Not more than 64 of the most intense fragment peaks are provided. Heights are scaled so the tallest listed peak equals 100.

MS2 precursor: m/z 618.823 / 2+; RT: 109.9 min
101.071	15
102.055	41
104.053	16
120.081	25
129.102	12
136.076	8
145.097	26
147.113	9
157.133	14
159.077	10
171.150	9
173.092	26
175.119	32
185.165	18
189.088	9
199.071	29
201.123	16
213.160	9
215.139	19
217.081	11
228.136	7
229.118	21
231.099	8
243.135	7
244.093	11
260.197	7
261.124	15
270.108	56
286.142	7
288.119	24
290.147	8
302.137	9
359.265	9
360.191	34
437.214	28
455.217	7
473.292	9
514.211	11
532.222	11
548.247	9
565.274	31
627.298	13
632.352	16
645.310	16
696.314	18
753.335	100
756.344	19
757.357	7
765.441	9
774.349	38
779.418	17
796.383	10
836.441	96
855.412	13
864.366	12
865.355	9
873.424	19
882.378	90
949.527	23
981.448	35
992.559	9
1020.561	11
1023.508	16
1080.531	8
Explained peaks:
F immonium 120.081
a2 189.088
b2-H2O 199.071
y2 215.139
b2 217.081
b3-H2O 270.108
b3 288.119
y5 632.352
y6 779.418
y7 836.441
y8 949.527
y9 1020.561
Interpretation: DTALGFNFRPV
Confidence: confident
Competing matches: none
Modified residues: none
Monoisotopic mass: 1235.6299 Da
Explained intensity: 26%
Order not fixed by the main ion series: D1-T2, N7-R9, P10-V11

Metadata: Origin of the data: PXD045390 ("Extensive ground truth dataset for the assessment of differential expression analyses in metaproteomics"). A ground-truth metaproteomics dataset built to benchmark statistical methods for differential protein abundance. Six microbes were grown in biological quadruplicate under one or two conditions (temperature, light, medium, or closely related strains) and their peptides were mixed at defined ratios into three background matrices (mouse feces, sterile corn root, gnotobiotic mouse feces), giving 13 mixes of different complexity in quadruplicate; pure cultures were also measured. For digestion, trypsin was used. Instrument: Orbitrap Exploris 480 (fragmentation by HCD).